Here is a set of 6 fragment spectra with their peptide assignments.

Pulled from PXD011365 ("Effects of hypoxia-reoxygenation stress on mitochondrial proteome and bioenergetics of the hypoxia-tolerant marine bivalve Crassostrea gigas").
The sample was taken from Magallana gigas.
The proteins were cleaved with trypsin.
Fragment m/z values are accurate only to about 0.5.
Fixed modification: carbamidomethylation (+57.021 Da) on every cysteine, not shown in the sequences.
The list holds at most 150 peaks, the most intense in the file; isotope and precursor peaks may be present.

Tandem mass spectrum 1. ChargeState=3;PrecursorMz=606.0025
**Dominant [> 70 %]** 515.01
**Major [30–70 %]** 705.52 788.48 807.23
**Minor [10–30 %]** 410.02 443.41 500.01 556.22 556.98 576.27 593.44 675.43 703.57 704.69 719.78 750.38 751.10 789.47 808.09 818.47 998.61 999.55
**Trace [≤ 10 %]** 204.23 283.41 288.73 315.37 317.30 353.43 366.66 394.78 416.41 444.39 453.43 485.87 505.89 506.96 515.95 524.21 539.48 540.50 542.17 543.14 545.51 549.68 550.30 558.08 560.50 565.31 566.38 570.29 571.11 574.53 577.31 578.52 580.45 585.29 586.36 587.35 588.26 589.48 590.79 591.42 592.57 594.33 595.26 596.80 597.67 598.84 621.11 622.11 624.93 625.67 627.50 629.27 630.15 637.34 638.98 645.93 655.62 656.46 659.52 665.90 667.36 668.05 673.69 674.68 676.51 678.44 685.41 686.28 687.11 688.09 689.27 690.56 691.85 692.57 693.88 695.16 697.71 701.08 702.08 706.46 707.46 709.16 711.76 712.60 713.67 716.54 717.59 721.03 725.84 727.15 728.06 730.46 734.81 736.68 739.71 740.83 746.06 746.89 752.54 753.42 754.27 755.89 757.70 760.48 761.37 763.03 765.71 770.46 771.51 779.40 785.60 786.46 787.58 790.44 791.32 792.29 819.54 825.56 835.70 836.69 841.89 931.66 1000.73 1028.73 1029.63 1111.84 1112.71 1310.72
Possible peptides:
* VPSYEVIPLIECVLGK (confidence 90%)
Mods: only the fixed ones | Bond coverage: 7 of 15 | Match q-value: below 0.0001
Matched peaks:
  204.23 y2
  317.30 y3
  705.52 y6
  818.47 y7
  410.02 y7(2+)
  1028.73 y9
  515.01 y9(2+)
  675.43 b6
  788.48 b7
  443.41 b8(2+)
  998.61 b9
  500.01 b9(2+)
  556.22 b10(2+)
  750.38 b13(2+)
  807.23 b14(2+)
  770.46 b7-H2O
  576.27 b5 or y5
  706.46 y6 M+1
  771.51 b7-H2O M+1
  789.47 b7 M+1
  819.54 y7 M+1
  999.55 b9 M+1
  1029.63 y9 M+1

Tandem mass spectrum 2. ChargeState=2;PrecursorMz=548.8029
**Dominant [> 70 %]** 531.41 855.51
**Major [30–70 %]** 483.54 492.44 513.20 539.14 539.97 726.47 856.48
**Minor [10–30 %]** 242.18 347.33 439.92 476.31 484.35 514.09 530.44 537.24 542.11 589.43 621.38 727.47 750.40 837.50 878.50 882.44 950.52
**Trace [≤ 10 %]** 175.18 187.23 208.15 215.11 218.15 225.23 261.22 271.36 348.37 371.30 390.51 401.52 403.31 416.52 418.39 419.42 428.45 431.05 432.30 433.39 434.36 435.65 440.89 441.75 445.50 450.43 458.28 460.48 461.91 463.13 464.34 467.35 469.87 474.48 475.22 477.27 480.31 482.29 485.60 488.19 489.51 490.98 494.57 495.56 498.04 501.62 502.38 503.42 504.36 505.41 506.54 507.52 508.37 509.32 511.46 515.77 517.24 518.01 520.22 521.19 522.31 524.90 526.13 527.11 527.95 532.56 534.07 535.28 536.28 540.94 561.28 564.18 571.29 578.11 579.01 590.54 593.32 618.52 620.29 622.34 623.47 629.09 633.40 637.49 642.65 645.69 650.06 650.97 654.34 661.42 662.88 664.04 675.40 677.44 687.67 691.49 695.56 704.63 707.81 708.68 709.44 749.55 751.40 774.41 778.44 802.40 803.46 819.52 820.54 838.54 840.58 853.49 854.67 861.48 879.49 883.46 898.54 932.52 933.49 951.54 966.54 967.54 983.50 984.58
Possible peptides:
* IQEHLESLK (confidence 99%)
Mods: none | Bond coverage: 8 of 8 | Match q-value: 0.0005 | Species: Magallana gigas
Matched peaks:
  347.33 y3
  476.31 y4
  589.43 y5
  726.47 y6
  855.51 y7
  492.44 y8(2+)
  242.18 b2
  371.30 b3
  508.37 b4
  621.38 b5
  750.40 b6
  837.50 b7
  950.52 b8
  458.28 y4-H2O
  225.23 b2-NH3
  932.52 b8-H2O
  539.97 precursor-H2O(2+)
  477.27 y4 M+1
  509.32 b4 M+1
  590.54 y5 M+1
  622.34 b5 M+1
  727.47 y6 M+1
  751.40 b6 M+1
  856.48 y7 M+1
  951.54 b8 M+1

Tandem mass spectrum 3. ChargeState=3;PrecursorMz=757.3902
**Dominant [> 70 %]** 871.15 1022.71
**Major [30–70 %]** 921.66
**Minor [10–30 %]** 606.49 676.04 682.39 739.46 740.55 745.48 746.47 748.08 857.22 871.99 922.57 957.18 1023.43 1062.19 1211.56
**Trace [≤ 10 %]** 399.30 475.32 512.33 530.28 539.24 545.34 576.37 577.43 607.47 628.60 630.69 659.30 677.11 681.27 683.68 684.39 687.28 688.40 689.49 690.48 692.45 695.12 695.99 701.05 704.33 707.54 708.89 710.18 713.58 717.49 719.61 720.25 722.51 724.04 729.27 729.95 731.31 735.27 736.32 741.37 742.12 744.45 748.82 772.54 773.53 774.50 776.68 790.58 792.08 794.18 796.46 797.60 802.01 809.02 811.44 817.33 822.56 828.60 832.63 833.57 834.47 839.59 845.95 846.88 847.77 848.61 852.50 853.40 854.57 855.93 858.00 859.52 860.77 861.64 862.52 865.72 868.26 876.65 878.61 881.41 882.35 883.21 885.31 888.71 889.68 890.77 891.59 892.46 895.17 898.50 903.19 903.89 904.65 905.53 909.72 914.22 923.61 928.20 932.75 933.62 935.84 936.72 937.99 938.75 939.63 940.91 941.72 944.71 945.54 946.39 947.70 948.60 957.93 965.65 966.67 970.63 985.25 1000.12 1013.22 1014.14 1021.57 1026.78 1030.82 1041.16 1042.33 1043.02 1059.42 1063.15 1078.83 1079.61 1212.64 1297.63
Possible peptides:
* ILMATPGMMIPPFIMNHLDK (confidence 99%)
Mods: none | Bond coverage: 6 of 19 | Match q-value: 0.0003
Matched peaks:
  1211.56 y10
  606.49 y10(2+)
  871.15 y15(2+)
  921.66 y16(2+)
  957.18 y17(2+)
  1022.71 y18(2+)
  682.39 y18(3+)
  684.39 b7
  739.46 y6-H2O
  530.28 b5 or b10(2+)
  1212.64 y10 M+1

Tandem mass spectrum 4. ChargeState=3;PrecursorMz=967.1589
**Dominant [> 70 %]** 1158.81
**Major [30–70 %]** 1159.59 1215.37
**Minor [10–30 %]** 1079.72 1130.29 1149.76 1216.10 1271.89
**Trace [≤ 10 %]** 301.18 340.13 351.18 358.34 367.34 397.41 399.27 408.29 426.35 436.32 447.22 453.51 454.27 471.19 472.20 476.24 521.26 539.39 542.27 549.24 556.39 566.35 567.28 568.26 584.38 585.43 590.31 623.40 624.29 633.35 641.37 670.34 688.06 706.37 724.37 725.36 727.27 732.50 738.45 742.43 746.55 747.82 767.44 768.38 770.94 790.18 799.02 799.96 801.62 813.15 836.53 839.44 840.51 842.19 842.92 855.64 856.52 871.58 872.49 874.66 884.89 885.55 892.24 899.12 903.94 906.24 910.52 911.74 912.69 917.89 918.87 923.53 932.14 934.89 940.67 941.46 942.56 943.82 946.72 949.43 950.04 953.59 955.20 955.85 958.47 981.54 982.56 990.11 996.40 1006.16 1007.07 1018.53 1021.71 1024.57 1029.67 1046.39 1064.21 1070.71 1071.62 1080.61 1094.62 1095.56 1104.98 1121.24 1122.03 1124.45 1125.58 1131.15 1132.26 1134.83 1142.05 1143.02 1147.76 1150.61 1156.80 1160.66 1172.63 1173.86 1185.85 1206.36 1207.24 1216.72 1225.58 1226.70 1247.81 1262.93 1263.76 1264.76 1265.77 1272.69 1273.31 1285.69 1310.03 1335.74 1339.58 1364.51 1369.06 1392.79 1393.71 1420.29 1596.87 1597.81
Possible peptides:
* GDGQLLGTFSTLIGSLNTSYQLWYHK (confidence 99%)
Mods: none | Bond coverage: 9 of 25 | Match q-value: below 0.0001
Matched peaks:
  633.35 y4
  799.02 y13(2+)
  855.64 y14(2+)
  1006.16 y17(2+)
  1079.72 y18(2+)
  1130.29 y19(2+)
  1158.81 y20(2+)
  1215.37 y21(2+)
  1271.89 y22(2+)
  471.19 b5
  584.38 b6
  1149.76 y20-H2O(2+)
  1206.36 y21-H2O(2+)
  454.27 b5-NH3
  566.35 b6-H2O
  567.28 b6-NH3
  472.20 b5 M+1
  568.26 b6-NH3 M+1
  585.43 b6 M+1

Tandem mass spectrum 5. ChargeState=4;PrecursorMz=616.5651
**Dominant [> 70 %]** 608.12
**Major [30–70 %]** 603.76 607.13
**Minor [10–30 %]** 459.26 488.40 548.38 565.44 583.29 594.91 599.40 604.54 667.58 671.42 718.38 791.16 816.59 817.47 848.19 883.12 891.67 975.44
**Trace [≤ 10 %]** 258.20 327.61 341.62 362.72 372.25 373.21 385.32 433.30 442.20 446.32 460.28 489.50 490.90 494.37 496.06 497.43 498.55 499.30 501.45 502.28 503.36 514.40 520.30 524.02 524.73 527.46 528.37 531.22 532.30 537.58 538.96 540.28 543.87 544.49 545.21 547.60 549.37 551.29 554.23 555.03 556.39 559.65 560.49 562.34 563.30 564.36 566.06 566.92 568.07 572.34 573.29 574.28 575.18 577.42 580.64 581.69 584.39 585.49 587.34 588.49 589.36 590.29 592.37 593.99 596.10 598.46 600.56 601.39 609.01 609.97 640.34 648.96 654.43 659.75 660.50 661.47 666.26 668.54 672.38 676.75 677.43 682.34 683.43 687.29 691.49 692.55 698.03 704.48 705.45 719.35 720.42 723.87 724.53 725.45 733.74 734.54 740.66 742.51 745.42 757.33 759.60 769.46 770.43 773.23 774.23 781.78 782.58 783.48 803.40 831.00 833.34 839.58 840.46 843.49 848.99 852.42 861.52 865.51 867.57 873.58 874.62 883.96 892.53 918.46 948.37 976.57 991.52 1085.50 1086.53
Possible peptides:
* KGADPNVSNNNEQTAVHIAVQTR (confidence 99%)
Mods: none | Bond coverage: 6 of 22 | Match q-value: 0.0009
Matched peaks:
  548.38 y10(2+)
  791.16 y14(2+)
  848.19 y15(2+)
  891.67 y16(2+)
  594.91 y16(3+)
  372.25 b4
  583.29 b6
  682.34 b7
  769.46 b8
  556.39 b11(2+) or y5-H2O
  603.76 y11-H2O(2+) or y11-NH3(2+)
  373.21 b4 M+1
  584.39 b6 M+1
  683.43 b7 M+1

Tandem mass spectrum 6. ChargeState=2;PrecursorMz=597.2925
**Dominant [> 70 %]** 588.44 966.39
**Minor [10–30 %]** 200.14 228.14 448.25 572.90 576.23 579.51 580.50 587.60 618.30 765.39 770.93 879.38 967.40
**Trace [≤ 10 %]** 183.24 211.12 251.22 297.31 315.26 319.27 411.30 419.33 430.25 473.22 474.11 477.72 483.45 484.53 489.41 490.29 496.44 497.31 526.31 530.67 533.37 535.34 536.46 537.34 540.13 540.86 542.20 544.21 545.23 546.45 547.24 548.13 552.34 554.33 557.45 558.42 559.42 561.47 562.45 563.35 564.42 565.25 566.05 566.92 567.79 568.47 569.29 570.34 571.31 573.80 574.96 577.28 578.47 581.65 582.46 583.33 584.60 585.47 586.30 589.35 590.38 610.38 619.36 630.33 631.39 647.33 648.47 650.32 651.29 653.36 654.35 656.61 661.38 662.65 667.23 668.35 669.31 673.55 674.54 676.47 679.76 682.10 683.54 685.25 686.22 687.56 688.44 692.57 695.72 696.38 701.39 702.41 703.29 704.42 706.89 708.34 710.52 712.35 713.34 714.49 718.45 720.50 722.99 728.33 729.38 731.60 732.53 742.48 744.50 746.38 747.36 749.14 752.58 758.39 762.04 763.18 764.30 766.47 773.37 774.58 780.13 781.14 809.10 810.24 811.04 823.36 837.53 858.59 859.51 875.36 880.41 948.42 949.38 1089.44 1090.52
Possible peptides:
* NLSNFAVEGDK (confidence 99%)
Mods: none | Bond coverage: 8 of 10 | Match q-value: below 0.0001
Matched peaks:
  448.25 y4
  547.24 y5
  618.30 y6
  765.39 y7
  879.38 y8
  966.39 y9
  540.13 y10(2+)
  228.14 b2
  576.23 b5
  647.33 b6
  746.38 b7
  875.36 b8
  948.42 y9-H2O
  211.12 b2-NH3
  728.33 b7-H2O
  729.38 b7-NH3
  200.14 a2
  588.44 precursor-H2O(2+)
  548.13 y5 M+1
  577.28 b5 M+1
  619.36 y6 M+1
  648.47 b6 M+1
  766.47 y7 M+1
  880.41 y8 M+1
  967.40 y9 M+1